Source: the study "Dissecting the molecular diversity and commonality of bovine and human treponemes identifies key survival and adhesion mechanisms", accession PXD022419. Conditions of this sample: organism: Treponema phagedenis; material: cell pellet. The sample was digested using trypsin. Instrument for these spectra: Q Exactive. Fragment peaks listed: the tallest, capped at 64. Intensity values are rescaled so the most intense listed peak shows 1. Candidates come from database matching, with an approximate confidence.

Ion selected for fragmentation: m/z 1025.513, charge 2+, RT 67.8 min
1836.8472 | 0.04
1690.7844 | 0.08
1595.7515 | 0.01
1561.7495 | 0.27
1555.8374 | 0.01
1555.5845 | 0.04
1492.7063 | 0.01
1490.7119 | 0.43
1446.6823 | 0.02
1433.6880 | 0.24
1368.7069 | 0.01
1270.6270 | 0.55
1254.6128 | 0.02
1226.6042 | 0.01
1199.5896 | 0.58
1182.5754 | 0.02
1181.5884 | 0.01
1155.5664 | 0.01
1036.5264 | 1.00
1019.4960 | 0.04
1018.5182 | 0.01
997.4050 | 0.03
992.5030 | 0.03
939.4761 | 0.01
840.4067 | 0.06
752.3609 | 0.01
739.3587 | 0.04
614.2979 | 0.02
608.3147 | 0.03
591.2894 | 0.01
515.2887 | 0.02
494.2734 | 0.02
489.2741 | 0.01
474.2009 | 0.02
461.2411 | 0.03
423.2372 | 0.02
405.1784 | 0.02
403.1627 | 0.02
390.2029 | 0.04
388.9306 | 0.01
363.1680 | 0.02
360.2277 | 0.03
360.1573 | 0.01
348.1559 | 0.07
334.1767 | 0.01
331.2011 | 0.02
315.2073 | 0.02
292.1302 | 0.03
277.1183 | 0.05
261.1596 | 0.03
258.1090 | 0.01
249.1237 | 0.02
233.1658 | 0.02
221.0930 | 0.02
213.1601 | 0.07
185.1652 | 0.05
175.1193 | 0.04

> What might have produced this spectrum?
1. VLFEAGYAYPVTMNATFR | secure

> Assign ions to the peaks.
175.1193 = y1; 185.1652 = a2; 213.1601 = b2; 221.0930 = GY internal; 233.1658 = LF-CO internal; 249.1237 = TF internal; 258.1090 = EAG internal; 261.1596 = LF internal; 277.1183 = FE internal; 292.1302 = AGY internal; 348.1559 = FEA internal; 360.2277 = b3; 363.1680 = AGYA internal; 390.2029 = LFE internal; 405.1784 = FEAG internal; 423.2372 = y3; 461.2411 = LFEA internal; 489.2741 = b4; 494.2734 = y4; 591.2894 = y5-NH3; 608.3147 = y5; 614.2979 = PVTMNA internal; 739.3587 = y6; 840.4067 = y7; 939.4761 = y8; 1018.5182 = y9-H2O; 1019.4960 = y9-NH3; 1036.5264 = y9; 1181.5884 = y10-H2O; 1182.5754 = y10-NH3; 1199.5896 = y10; 1270.6270 = y11; 1433.6880 = y12; 1490.7119 = y13; 1561.7495 = y14; 1690.7844 = y15